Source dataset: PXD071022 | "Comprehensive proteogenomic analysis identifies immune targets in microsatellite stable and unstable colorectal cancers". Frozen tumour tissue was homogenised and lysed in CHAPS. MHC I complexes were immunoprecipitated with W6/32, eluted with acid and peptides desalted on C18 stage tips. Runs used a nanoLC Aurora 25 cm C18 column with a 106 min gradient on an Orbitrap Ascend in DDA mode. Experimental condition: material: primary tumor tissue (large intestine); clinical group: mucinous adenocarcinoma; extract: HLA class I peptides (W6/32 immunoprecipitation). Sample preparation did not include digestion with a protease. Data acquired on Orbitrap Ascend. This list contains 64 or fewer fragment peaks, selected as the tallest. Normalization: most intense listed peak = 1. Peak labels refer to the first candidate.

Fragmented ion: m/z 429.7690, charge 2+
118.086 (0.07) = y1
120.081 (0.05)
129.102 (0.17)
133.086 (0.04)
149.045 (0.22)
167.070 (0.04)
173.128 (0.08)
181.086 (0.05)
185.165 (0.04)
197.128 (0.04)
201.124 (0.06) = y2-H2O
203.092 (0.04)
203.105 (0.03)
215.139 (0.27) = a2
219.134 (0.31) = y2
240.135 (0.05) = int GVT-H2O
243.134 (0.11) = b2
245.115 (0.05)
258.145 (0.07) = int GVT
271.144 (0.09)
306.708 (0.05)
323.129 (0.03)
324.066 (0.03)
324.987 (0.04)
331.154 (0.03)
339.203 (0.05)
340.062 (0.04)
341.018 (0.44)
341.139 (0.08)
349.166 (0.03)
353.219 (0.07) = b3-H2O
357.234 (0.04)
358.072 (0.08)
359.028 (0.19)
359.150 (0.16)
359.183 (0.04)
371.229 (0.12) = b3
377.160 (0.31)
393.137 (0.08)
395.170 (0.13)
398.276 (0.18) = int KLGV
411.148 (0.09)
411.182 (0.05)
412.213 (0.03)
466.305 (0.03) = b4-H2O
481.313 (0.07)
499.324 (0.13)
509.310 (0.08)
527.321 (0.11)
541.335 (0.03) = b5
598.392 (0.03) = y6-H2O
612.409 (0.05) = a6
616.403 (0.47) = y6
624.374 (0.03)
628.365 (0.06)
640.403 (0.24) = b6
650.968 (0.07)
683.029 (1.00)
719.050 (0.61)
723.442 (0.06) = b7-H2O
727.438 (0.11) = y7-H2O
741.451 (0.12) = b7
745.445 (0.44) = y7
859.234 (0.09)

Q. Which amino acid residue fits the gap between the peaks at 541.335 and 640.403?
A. Spacing 99.068 -> valine (V), residue mass 99.068.

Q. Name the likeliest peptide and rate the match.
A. LEKLGVTV
Probability: 0.99

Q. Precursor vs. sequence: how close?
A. The calculated m/z is 429.7684, so the error is +1.4 ppm.

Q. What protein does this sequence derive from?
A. Actin-related protein 2 (ACTR2, P61160), residues 386 to 393.

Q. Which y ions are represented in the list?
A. y1, y2, y6 and y7.

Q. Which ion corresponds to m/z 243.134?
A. The signal at m/z 243.134 is annotated b2: the first 2 residues (LE), charge 1+.